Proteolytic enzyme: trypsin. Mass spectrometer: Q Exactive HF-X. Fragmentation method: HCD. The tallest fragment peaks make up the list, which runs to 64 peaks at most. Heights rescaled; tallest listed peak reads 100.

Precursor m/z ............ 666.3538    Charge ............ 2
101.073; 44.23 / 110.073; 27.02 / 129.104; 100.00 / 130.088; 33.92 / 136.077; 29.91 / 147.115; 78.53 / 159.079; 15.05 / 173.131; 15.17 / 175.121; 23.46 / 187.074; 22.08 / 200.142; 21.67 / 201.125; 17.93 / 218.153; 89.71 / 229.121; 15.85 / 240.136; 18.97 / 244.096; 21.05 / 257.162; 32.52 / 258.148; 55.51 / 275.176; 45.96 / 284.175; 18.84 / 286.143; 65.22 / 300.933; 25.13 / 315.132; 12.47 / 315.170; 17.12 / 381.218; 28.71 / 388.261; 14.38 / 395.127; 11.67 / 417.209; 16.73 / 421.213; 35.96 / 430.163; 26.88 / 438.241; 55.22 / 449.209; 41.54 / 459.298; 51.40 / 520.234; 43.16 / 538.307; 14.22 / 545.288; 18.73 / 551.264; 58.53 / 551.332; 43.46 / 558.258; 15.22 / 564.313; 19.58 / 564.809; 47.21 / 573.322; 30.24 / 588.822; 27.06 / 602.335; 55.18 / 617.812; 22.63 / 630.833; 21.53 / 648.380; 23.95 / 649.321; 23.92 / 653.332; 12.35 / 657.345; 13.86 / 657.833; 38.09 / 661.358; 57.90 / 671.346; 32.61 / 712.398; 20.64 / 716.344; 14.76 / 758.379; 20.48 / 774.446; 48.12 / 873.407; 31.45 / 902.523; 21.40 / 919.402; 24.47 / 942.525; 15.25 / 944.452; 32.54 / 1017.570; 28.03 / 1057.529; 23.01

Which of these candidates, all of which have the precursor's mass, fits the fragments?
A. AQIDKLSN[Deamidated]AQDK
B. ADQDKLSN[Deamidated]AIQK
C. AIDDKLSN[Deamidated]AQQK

(B)
Matched b and y ions stand at 2 for A, 17 for B and 4 for C.

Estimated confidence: firm
Fragment assignments: 101.073: imm. Q | 129.104: y1-H2O | 130.088: y1-NH3 | 147.115: y1 | 159.079: a2 | 173.131: LS-CO internal | 187.074: b2 | 201.125: LS internal | 244.096: DQ internal | 257.162: y2-H2O | 258.148: y2-NH3 | 275.176: y2 | 315.132: b3 | 388.261: y3 | 430.163: b4 | 459.298: y4 | 558.258: b5 | 564.313: y10-H2O++ | 564.809: y10-NH3++ | 573.322: y10++ | 630.833: y11++ | 653.332: b6-H2O | 657.345: prec-H2O++ | 657.833: prec-NH3++ | 661.358: y6 | 671.346: b6 | 758.379: b7 | 774.446: y7 | 873.407: b8 | 944.452: b9 | 1017.570: y9 | 1057.529: b10